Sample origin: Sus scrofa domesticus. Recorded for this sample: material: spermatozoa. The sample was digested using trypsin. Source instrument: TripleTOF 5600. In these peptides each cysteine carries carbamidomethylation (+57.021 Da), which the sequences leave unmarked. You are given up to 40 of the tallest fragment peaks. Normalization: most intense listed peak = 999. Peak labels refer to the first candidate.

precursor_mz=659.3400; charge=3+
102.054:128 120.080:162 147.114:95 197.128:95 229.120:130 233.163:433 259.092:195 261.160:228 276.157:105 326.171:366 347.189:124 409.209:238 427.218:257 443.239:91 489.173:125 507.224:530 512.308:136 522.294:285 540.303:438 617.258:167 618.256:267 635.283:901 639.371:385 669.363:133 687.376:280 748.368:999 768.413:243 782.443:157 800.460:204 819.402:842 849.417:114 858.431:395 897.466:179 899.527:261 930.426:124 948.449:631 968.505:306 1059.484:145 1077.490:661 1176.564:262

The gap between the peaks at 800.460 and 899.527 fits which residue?
The match is valine (V): gap 99.067, residue mass 99.068.

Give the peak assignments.
ion	m/z
y1 +K	147.114
y2 +E	276.157
y3 +A	347.189
y4 +C	507.224
y5 +Q	635.283
y6 +I	748.368
y7 +A	819.402
y8 +E	948.449
y9 +E	1077.490
y10 +V	1176.564
y15²⁺	858.431
b2 +IF	261.160
b6	687.376
b7 +L	800.460
b8 +V	899.527
y5-NH3	618.256
y8-H2O	930.426
y9-H2O	1059.484
y15-H2O²⁺	849.417
b6-H2O	669.363
b7-H2O	782.443
a2	233.163
internal PV	197.128
internal VE	229.120
internal EE	259.092
internal PVE	326.171
internal PVET	427.218
internal PVETL	540.303
internal PVETLV	639.371
Imm-E	102.054
Imm-F	120.080

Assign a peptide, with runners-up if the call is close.
IFPVETLVEEAIQCAEK 99%